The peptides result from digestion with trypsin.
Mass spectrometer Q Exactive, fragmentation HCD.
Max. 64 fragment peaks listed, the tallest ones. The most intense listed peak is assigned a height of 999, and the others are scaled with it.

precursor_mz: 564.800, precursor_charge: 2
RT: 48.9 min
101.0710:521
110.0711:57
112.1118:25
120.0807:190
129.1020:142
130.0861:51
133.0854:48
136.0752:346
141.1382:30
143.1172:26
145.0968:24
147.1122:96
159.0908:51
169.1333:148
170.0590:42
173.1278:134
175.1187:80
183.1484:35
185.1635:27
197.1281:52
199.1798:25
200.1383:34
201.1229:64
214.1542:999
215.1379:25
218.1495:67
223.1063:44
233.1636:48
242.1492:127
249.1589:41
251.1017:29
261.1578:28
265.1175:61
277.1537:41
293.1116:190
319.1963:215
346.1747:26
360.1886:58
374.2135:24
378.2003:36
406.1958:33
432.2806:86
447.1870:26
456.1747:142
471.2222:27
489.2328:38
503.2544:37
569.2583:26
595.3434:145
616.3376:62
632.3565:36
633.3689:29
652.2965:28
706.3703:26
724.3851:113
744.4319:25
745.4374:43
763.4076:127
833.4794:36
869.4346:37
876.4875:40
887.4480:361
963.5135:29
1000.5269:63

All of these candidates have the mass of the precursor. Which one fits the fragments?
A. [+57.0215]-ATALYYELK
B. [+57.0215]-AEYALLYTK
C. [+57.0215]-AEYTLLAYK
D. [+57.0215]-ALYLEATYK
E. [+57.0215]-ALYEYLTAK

E fits best. Matches among the b and y ions: 2 for A, 3 for B, 2 for C, 5 for D and 9 for E.

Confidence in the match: 85%
Assigned peaks: 101.0710 is a(1), 129.1020 is y(1)-H2O, 130.0861 is y(1)-NH3, 136.0752 is imm(Y), 147.1122 is y(1), 197.1281 is internal-LT-H2O, 200.1383 is y(2)-H2O, 201.1229 is y(2)-NH3, 214.1542 is a(2), 215.1379 is internal-LT, 218.1495 is y(2), 242.1492 is b(2), 249.1589 is internal-LY-CO, 265.1175 is internal-YE-CO, 277.1537 is internal-LY, 293.1116 is internal-YE, 319.1963 is y(3), 360.1886 is internal-YLT-H2O, 378.2003 is internal-YLT, 406.1958 is internal-LYE, 432.2806 is y(4), 456.1747 is internal-YEY, 569.2583 is internal-LYEY, 595.3434 is y(5), 706.3703 is y(6)-H2O, 724.3851 is y(6), 869.4346 is y(7)-H2O, 887.4480 is y(7), 1000.5269 is y(8)